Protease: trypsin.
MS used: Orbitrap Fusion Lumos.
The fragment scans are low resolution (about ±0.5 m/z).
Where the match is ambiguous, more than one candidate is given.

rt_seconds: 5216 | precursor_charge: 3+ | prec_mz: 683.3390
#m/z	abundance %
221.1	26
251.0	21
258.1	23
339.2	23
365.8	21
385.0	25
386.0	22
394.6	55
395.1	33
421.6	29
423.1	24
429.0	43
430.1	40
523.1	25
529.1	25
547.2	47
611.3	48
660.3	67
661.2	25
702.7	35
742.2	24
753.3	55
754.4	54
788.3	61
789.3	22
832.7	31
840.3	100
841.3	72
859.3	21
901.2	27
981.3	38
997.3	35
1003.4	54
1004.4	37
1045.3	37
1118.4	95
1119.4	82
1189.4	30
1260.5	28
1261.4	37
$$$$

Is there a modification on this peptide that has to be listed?
Yes, as follows: oxidation on M2.

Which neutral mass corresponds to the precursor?
Computed: 2046.995 Da. Method: (m/z − 1.00728) × 3.

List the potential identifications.
KM(+15.99)PSSLQAADYSAASTYLK
Chance of being right: 0.99

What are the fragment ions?
840.3 [y8]; 1118.4 [y10]; 1119.4 [y10 M+1]; 660.3 [b6]; 788.3 [b7]; 753.3 [y7]; 394.6 [b7^2]; 1003.4 [y9]; 611.3 [y5]; 547.2 [b5]; 1004.4 [y9 M+1]; 1045.3 [b10]; 1189.4 [y11]; 1260.5 [y12]; 661.2 [b6 M+1]; 523.1 [b10^2]; 529.1 [b5-H2O]; 423.1 [y3]; 742.2 [y14-H2O^2]; 258.1 [b2-H2O]; 789.3 [b7 M+1]; 859.3 [b8]

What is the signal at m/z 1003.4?
That peak, m/z 1003.4, is y9: the last 9 residues (YSAASTYLK), charge 1+.